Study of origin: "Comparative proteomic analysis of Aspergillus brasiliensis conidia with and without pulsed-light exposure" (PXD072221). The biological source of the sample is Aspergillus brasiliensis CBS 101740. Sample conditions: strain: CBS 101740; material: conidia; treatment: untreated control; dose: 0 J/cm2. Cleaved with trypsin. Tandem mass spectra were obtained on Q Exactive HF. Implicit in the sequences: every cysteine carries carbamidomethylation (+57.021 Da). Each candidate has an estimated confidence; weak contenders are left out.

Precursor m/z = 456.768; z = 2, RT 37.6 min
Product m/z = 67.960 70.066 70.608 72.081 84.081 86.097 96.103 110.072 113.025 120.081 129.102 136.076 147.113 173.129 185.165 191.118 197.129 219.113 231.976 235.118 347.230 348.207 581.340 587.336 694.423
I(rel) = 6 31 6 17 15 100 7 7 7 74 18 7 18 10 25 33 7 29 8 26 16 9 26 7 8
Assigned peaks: y1 +K = 147.113, y3 +LS = 347.230, y5 +PH = 581.340, y6 +L = 694.423, b2 +FA = 219.113, y1-H2O = 129.102, a2 = 191.118, internal-PH = 235.118, imm. P = 70.066, imm. K-NH3 = 84.081, imm. L/I = 86.097, imm. H = 110.072, imm. F = 120.081
Top candidate: FALPHLSK [98%]
Mods: none | Calculated monoisotopic mass: 911.5229 Da | Intensity explained: 77% | Cleavages seen: 4 of 7 | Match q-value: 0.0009